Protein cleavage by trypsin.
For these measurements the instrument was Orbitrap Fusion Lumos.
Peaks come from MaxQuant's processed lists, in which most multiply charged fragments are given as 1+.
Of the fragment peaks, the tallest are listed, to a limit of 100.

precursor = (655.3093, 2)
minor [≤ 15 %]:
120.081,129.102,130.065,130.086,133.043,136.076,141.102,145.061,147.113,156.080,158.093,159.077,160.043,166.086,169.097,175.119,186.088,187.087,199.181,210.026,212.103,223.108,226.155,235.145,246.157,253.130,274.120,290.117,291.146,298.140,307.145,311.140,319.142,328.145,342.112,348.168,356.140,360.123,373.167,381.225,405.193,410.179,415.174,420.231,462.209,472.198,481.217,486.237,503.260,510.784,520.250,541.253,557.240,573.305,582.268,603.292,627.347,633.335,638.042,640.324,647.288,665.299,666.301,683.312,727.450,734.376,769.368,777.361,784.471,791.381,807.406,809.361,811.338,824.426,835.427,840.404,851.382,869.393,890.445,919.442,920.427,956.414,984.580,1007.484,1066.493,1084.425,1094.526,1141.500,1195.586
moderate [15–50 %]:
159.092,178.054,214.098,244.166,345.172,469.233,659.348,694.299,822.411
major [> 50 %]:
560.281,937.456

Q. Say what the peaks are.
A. 129.10 [y_1-18], 130.09 [y_1-17], 133.04 [imm(C(cam))], 147.11 [y_1], 159.09 [imm(W)], 226.16 [y_2-18], 244.17 [y_2], 298.14 [internal PAE], 345.17 [a_2], 373.17 [b_2], 381.23 [y_3], 469.23 [y_8^2], 541.25 [b_4], 557.24 [internal PAEVC(+57.02)], 640.32 [y_5], 694.30 [internal PAEVC(+57.02)H], 769.37 [b_6], 840.40 [y_7], 919.44 [y_8-18], 920.43 [y_8-17], 937.46 [y_8]

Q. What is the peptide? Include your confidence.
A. WWPAEVC(+57.02)HPK - 99%

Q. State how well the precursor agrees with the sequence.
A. Computed m/z 655.3110, giving -2.5 ppm error.

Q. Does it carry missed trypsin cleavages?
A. No.